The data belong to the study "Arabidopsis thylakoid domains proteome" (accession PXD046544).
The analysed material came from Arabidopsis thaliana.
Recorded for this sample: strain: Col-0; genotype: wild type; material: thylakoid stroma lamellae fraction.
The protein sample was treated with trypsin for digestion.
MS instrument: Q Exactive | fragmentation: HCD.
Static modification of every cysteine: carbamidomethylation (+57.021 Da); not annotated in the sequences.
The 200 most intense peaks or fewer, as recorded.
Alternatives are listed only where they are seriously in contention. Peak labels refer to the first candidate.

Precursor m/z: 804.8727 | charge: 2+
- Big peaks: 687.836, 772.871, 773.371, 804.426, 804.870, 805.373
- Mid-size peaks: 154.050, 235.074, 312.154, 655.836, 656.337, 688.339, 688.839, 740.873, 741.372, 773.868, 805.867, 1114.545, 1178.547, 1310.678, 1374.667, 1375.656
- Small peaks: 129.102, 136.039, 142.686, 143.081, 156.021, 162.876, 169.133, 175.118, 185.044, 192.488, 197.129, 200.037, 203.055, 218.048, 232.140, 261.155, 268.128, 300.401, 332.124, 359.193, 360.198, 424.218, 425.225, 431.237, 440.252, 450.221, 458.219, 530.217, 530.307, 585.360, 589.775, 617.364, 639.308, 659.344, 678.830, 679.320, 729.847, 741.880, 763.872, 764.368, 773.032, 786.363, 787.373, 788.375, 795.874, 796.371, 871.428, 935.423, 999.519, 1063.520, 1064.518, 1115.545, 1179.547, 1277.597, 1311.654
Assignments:
mz,ion
175.118,y1
232.140,y2
431.237,y4
530.307,y5
659.344,y6
935.423,y8
1063.520,y9
1178.547,y10
589.775,y10++
1277.597,y11
639.308,y11++
1374.667,y12
687.836,y12++
235.074,b2
332.124,b3
871.428,y8-CH4SO
999.519,y9-CH4SO
1114.545,y10-CH4SO
655.836,y12-CH4SO++
678.830,y12-H2O++
679.320,y12-NH3++
268.128,b3-CH4SO
772.871,precursor-CH4SO++
795.874,precursor-H2O++
804.870,precursor++
312.154,int(PVD)
440.252,int(PVDK)
656.337,y12-CH4SO++ 13C
688.339,y12++ 13C
688.839,y12++ 13C2
773.371,precursor-CH4SO++ 13C
773.868,precursor-CH4SO++ 13C2
796.371,precursor-H2O++ 13C
805.373,precursor++ 13C
1064.518,y9 13C
1115.545,y10-CH4SO 13C
1179.547,y10 13C
Rank 1: SM(+15.99)PVDKM(+15.99)EEVAQGR
Match confidence: 99%
Modified residues: oxidation on M2 and oxidation on M7
Chemical formula: C64H109N19O25S2
Monoisotopic mass: 1607.7283 Da
Mass error: +1.6 ppm
Bonds covered: 10 of 13
Observed mass: 1607.731 Da
Order not fixed by the main ion series: S1-M2, M7-E8, A11-Q12